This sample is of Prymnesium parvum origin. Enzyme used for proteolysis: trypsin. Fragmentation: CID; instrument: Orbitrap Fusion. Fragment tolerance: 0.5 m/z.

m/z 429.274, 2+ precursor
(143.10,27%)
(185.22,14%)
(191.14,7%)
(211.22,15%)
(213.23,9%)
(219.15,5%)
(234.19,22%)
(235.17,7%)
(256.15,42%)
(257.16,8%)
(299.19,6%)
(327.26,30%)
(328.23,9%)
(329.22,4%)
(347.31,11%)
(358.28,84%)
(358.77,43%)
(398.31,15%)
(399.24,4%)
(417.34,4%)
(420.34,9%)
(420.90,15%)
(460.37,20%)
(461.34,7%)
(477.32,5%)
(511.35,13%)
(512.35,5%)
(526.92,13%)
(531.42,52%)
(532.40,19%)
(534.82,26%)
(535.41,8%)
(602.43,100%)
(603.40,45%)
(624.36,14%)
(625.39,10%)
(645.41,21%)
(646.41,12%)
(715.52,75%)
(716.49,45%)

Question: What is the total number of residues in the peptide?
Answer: Its length is 9 residues.

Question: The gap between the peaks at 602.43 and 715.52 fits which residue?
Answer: gap=113.09; residue=leucine or isoleucine (L/I); residue mass=113.08

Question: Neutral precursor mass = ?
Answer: Neutral mass = 2 × (m/z − 1.00728) = 856.533 Da.

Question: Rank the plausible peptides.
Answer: AAIAAILSK (confidence 99%)

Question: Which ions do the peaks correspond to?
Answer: {"y2": 234.19, "y3": 347.31, "y4": 460.37, "y5": 531.42, "y6": 602.43, "y7": 715.52, "y7++": 358.28, "b2": 143.10, "b3": 256.15, "b4": 327.26, "b5": 398.31, "b6": 511.35, "b7": 624.36, "a4": 299.19, "precursor-H2O++": 420.34, "b5 isotope": 399.24, "y4 isotope": 461.34, "b6 isotope": 512.35, "y5 isotope": 532.40, "y6 isotope": 603.40, "y7 isotope": 716.49}

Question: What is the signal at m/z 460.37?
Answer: m/z 460.37 is due to y4, that is, the last 4 residues (ILSK), charge 1+.

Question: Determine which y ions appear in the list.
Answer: y2, y3, y4, y5, y6 and y7.

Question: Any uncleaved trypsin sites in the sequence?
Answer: Zero.